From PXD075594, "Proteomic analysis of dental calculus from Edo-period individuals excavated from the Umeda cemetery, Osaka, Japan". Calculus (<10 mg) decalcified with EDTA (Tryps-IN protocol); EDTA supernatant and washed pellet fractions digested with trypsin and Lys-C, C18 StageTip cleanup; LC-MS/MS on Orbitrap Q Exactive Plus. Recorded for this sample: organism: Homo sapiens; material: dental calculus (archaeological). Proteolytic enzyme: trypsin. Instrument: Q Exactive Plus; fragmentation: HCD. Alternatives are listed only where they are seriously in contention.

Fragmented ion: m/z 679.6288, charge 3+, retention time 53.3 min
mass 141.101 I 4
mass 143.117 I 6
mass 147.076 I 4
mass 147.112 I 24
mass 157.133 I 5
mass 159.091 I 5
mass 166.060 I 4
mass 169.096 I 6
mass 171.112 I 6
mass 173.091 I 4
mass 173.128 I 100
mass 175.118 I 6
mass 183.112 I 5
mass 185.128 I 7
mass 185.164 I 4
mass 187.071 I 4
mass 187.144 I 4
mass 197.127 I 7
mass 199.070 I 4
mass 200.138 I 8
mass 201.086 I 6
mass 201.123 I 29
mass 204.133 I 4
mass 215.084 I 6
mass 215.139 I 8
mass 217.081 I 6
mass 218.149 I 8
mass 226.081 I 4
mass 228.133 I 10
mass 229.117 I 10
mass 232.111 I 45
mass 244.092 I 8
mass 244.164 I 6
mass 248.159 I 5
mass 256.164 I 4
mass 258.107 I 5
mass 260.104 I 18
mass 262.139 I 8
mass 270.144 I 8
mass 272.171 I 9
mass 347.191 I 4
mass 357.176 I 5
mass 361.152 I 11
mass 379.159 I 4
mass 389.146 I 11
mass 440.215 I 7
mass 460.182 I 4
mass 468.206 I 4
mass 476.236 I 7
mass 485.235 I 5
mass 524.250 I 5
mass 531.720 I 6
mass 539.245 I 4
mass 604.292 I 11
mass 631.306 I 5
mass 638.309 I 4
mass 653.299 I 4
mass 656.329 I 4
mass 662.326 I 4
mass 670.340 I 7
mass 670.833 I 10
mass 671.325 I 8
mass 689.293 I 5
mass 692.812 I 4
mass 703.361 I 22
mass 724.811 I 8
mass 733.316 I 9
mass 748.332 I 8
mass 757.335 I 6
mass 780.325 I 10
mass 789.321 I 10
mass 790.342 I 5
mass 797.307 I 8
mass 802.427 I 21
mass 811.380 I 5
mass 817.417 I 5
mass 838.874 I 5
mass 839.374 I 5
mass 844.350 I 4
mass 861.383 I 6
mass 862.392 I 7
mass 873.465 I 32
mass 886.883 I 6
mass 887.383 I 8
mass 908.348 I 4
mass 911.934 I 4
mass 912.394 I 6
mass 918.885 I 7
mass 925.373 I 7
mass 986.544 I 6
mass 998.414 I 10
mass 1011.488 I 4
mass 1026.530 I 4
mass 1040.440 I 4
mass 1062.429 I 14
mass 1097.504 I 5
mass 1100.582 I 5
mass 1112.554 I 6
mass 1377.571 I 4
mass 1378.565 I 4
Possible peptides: {"TVC[Carbamidomethyl]VEASEVHQMEQM[Oxidation]DK": 0.50, "TVC[Carbamidomethyl]VEASEVHQM[Oxidation]EQMDK": 0.50}
The site of the modification is ambiguous.
Precursor neutral mass: 2035.865 Da
Fragment ions (top candidate):
y1	147.112
a2	173.128
b2-H2O	183.112
b2	201.123
y2	262.139
b3	361.152
internal C[Carbamidomethyl]VE	389.146
internal C[Carbamidomethyl]VEA	460.182
y8++	531.720
y11++	689.293
y12-CH4SO++	692.812
y12++	724.811
y6-CH4SO	733.316
y13-CH4SO++	757.335
y13-H2O++	780.325
y13++	789.321
y6	797.307
y14++	838.874
y14++ M+1	839.374
y15-CH4SO++	886.883
y15-CH4SO++ M+1	887.383
y7-NH3	908.348
y15++	918.885
y7	925.373
y8	1062.429
y9-CH4SO	1097.504
y11	1377.571
y11 M+1	1378.565